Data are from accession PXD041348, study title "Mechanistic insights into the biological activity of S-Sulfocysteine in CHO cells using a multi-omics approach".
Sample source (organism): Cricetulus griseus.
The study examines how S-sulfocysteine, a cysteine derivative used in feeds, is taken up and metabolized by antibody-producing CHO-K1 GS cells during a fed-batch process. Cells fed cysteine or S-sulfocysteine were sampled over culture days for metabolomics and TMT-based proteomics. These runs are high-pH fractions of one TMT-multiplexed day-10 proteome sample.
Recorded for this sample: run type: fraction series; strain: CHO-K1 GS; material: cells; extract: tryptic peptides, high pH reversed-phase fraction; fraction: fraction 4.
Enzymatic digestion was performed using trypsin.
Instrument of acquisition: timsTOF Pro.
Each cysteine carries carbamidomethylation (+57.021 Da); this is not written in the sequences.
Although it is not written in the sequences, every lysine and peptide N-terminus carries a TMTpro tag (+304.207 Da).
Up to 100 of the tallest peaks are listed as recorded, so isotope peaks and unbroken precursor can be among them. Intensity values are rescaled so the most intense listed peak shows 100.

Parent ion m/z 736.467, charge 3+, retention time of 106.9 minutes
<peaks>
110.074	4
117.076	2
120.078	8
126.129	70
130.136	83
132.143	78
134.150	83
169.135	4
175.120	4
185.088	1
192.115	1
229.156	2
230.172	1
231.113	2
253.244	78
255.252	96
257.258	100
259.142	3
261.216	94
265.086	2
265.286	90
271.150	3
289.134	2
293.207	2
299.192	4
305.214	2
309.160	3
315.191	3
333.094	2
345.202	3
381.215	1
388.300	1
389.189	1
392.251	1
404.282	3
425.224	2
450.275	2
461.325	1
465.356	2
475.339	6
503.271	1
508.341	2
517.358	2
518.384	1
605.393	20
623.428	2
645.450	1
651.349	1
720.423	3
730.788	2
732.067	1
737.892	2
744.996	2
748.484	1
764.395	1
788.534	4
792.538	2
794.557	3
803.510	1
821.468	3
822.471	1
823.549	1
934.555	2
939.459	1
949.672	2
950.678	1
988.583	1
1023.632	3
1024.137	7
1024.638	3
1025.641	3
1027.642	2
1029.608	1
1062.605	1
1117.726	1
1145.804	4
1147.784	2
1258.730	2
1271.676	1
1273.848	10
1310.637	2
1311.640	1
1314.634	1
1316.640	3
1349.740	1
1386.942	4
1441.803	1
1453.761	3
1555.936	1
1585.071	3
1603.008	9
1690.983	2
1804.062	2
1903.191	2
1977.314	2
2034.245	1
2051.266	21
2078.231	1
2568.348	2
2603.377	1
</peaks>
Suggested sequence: VLKPVQLTDPGK
Assignment confidence: 90%
Modifications: only the fixed ones
Formula: C83[13C]21H178N18[15N]6O26
Calculated monoisotopic mass: 2206.3871 Da
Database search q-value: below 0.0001
Ion assignments:
126.129 → reporter
130.136 → reporter
132.143 → reporter
134.150 → reporter
305.214 → cleaved tag
404.282 → b1+
475.339 → b3++
508.341 → y2+
517.358 → b2+
605.393 → y3+
720.423 → y4+
730.788 → parent-NH3+++
821.468 → y5+
822.471 → y5+ M+1
934.555 → y6+
949.672 → b3+
950.678 → b3+ M+1
1062.605 → y7+
1145.804 → b5+
1258.730 → y9+
1273.848 → b6+
1386.942 → b7+
1603.008 → b9+